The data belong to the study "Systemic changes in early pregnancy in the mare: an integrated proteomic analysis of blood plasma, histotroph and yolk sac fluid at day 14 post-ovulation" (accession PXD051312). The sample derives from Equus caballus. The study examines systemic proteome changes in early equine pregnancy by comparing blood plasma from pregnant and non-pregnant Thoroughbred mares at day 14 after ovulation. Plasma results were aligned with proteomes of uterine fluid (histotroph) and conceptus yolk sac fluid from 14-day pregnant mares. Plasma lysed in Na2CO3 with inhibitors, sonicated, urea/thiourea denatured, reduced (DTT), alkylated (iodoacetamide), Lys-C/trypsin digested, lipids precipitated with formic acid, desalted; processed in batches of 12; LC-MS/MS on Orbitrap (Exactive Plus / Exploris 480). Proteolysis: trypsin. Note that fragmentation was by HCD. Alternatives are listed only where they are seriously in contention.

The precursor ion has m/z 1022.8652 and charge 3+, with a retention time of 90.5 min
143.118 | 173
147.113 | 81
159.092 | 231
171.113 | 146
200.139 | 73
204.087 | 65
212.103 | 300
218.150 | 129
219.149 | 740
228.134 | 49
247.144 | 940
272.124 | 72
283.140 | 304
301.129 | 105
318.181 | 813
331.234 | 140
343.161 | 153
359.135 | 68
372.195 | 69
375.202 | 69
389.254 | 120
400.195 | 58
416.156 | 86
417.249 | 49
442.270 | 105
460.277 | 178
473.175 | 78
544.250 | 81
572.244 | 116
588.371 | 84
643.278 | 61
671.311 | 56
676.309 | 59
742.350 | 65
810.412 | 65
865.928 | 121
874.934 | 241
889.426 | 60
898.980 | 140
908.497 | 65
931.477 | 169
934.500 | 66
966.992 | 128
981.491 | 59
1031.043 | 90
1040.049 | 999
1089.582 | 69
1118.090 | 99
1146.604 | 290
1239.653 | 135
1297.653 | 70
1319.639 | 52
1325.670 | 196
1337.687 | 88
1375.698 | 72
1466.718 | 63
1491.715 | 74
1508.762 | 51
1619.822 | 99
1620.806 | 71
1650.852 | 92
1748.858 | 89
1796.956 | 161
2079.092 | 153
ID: FVAVGDWGGVPNAPFYTARETATAKEIAK
Confidence: near certain, 99%
PTMs: none
Molecular formula: C141H212N36O41
Precursor mass error: +4.1 ppm
Explained intensity: 76%
Backbone bonds with an ion: 15 of 28
Protein: Tartrate-resistant acid phosphatase type 5 (ACP5, F6WFF6)
Location: 28-56
Organism: Equus caballus
Order not fixed by the main ion series: F1-V2, G5-D6, P11-N12, P14-A24
Peaks accounted for: 143.118 is int VA-CO; 147.113 is y(1); 159.092 is imm. W; 171.113 is int VA; 200.139 is y(2)-H2O; 212.103 is int PN; 218.150 is y(2); 219.149 is a(2); 228.134 is int AVG; 247.144 is b(2); 272.124 is int VGD; 283.140 is int PNA; 301.129 is int WGG; 318.181 is b(3); 331.234 is y(3); 343.161 is int AVGD; 359.135 is int GDW; 389.254 is a(4); 400.195 is int WGGV; 416.156 is int GDWG; 417.249 is b(4); 442.270 is y(4)-H2O; 460.277 is y(4); 588.371 is y(5); 889.426 is b(9); 898.980 is y(16)^2+; 934.500 is y(17)^2+; 1031.043 is y(19)-H2O^2+; 1040.049 is y(19)^2+; 1089.582 is y(20)^2+; 1118.090 is y(21)^2+; 1146.604 is y(22)^2+; 1239.653 is y(23)^2+; 1325.670 is y(25)^2+; 1796.956 is y(16); 2079.092 is y(19)